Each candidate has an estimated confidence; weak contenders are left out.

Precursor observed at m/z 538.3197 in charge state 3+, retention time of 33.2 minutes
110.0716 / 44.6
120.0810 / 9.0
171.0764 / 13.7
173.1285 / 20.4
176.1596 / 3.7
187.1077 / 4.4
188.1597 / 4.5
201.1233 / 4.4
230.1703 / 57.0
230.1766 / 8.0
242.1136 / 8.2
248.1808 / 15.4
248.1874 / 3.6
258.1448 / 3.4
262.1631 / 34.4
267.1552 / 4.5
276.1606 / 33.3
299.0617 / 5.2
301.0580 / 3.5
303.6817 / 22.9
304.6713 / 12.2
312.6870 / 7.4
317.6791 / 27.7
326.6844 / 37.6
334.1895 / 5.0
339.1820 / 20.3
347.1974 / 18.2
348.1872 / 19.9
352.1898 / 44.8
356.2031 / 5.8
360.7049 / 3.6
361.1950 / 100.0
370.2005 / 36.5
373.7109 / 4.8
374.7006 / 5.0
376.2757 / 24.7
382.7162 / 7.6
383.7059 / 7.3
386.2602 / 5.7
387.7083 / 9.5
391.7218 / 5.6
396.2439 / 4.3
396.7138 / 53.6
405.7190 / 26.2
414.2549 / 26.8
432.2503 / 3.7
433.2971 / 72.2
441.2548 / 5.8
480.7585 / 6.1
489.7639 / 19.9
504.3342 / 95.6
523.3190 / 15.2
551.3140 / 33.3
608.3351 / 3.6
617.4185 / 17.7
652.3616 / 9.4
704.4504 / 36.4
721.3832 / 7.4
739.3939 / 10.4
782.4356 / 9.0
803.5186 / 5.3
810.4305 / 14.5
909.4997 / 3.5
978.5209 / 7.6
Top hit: [TMT6plex]-PSHTSAVSIAGK[TMT6plex] (prob. 99%)
PTMs: a TMT 6/10/11-plex tag on the N-terminus and a TMT 6/10/11-plex tag on K12
Backbone bonds with an ion: 10 of 11
Protein: Echinoderm microtubule-associated protein-like 4 (EML4, Q9HC35)
Protein positions: 93-104
Measured neutral mass: 1611.937 Da
Order not shown by the fragments: P1-S2
Matched peaks:
Imm-H	110.0716
internal SI-28	173.1285
internal VS	187.1077
internal SI	201.1233
cleaved tag	230.1703
internal SAV	258.1448
b3-18^2+	267.1552
b3^2+	276.1606
b4-18^2+	317.6791
b4^2+	326.6844
b5-18^2+	361.1950
b5^2+	370.2005
y1	376.2757
a2	386.2602
b2-18	396.2439
b6-18^2+	396.7138
b6^2+	405.7190
b2	414.2549
y2	433.2971
b8-18^2+	489.7639
y3	504.3342
a3	523.3190
b3	551.3140
y4	617.4185
b4	652.3616
y5	704.4504
b5-18	721.3832
b5	739.3939
a6	782.4356
y6	803.5186
b6	810.4305
b7	909.4997
b8-18	978.5209

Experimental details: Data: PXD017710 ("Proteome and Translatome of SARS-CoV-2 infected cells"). Organism of origin: Homo sapiens. Protease used: trypsin. Instrument = Q Exactive HF; fragmentation = HCD.